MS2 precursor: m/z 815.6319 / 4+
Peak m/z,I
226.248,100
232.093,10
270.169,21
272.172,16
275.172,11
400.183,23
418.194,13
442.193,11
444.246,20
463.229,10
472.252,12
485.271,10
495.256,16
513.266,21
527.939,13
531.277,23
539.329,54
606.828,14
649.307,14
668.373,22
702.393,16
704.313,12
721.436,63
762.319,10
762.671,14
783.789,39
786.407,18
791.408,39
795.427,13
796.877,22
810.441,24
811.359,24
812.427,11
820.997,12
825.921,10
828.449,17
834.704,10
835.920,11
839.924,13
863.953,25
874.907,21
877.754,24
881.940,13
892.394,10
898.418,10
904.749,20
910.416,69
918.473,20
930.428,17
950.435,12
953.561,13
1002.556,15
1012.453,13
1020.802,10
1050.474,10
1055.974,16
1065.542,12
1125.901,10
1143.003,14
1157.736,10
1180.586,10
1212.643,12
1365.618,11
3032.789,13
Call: ISSGSVPSLFSSSM(ox)QS(ph)PNSAPHM(ox)SATALLQK
Match confidence: probable, 90%
Other contenders: none
Precursor mass error: +1.4 ppm
Cleavages seen: 9 of 30
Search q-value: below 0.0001
Residues the ladder does not order: I1-V6, P7-L9, M14-Q15, P17-A20, P21-L29, Q30-K31
Ions assigned:
mz,ion
232.093,int(SSG)
275.172,y2
513.266,b6-H2O
527.939,y15+++
531.277,b6
606.828,y11++
704.313,y19+++
791.408,y15++
810.441,b9-H2O
811.359,y22+++
825.921,y16-H3PO4++
828.449,b9
874.907,y16++
910.416,y25+++
930.428,y17-NH3++
1012.453,y18++
1055.974,y19++
1143.003,y21++
1212.643,y11

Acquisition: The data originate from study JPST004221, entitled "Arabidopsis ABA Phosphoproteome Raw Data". The sample under study is from Arabidopsis thaliana. Experimental condition: strain: Col-0; genotype: wild type; material: shoot; treatment: abscisic acid (ABA); dose: 50 µM; time: 90 min; extract: phosphopeptide enrichment (HAMMOC). The proteins had been digested by trypsin. Data were collected with HCD fragmentation on Q Exactive.